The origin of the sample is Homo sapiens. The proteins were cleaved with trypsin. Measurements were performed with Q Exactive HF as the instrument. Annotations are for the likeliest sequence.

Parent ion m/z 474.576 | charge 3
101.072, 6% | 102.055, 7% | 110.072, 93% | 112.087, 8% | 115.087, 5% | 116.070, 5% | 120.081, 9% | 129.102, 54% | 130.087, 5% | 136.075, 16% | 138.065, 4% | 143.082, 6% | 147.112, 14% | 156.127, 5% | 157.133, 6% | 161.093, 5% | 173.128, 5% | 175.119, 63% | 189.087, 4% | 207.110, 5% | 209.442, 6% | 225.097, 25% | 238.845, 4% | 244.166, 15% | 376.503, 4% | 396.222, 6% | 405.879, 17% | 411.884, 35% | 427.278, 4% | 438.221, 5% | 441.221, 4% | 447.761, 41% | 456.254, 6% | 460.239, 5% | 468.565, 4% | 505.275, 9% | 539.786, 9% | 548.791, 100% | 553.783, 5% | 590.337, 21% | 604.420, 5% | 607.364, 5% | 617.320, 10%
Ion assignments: 175.119 = y1, 607.364 = y4, 447.761 = y7(2+), 505.275 = y8(2+), 548.791 = y9(2+), 617.320 = y10(2+), 411.884 = y10(3+), 189.087 = b2, 427.278 = y3-NH3, 590.337 = y4-NH3, 539.786 = y9-H2O(2+), 161.093 = a2, 225.097 = internal SH, 110.072 = imm. H, 112.087 = imm. R-NH3, 136.075 = imm. Y
Candidate: TSHSDSSIYLRR
P(correct): 0.99